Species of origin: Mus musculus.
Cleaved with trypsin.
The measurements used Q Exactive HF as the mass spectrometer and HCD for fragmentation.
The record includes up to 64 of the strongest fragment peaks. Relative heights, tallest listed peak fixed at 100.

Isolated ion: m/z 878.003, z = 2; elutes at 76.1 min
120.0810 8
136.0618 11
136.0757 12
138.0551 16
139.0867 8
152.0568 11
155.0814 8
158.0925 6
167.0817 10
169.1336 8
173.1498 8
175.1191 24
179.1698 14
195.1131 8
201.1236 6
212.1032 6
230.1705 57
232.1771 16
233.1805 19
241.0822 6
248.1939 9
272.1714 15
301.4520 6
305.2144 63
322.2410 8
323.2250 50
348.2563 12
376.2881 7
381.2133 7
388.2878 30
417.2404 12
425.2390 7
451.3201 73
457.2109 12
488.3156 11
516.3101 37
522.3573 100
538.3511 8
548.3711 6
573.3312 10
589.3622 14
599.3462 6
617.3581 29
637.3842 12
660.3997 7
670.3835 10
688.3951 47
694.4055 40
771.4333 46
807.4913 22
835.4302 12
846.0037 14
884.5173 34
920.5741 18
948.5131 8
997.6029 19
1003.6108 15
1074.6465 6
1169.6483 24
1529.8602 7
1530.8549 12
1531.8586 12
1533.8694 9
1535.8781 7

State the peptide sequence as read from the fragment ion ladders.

The 2+ precursor ion, m/z 878.003, has neutral mass 1753.991 Da.

With water plus a proton (19.018) as the starting point, the y ladder from the C-terminus reads:
y1 451.3201: +432.3023 = K(+304.21)
y2 522.3573: +71.0372 = A
y3 637.3842: +115.0269 = D
y4 694.4055: +57.0213 = G
y5 807.4913: +113.0858 = L/I
y6 920.5741: +113.0828 = L/I
From: last y ion; to: whole peptide (MH+); difference: 834.42 = an open gap

The b ions, taken from the N-terminus, build up from a proton (1.007):
b2 516.3101: +515.3028 = a gap that fits N + P, after taking off the terminal +304.21 (order open)
b3 617.3581: +101.0480 = T
b4 688.3951: +71.0370 = A
b5 835.4302: +147.0351 = M(+15.99)
b6 948.5131: +113.0829 = L/I

Result: <gap 515.3028>TAM[Oxidation]LLGDAK[TMTpro], incomplete where a mass is shown. I and L are not distinguished.

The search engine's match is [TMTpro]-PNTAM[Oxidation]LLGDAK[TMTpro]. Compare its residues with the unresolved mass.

515.3028 Da is [TMTpro]-PN, whose residues add up to 515.303.
Whole peptide: calculated 1753.989 Da, measured 1753.991.

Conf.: 99%
What each peak is:
m/z 305.2144: intact tag
m/z 451.3201: y1
m/z 488.3156: a2
m/z 516.3101: b2
m/z 522.3573: y2
m/z 589.3622: a3
m/z 599.3462: b3-H2O
m/z 617.3581: b3
m/z 637.3842: y3
m/z 660.3997: a4
m/z 670.3835: b4-H2O
m/z 688.3951: b4
m/z 694.4055: y4
m/z 771.4333: b5-CH4SO
m/z 807.4913: y5
m/z 835.4302: b5
m/z 846.0037: parent-CH4SO++
m/z 884.5173: b6-CH4SO
m/z 920.5741: y6
m/z 948.5131: b6
m/z 997.6029: b7-CH4SO
m/z 1003.6108: y7-CH4SO
m/z 1074.6465: y8-CH4SO
m/z 1169.6483: b9-CH4SO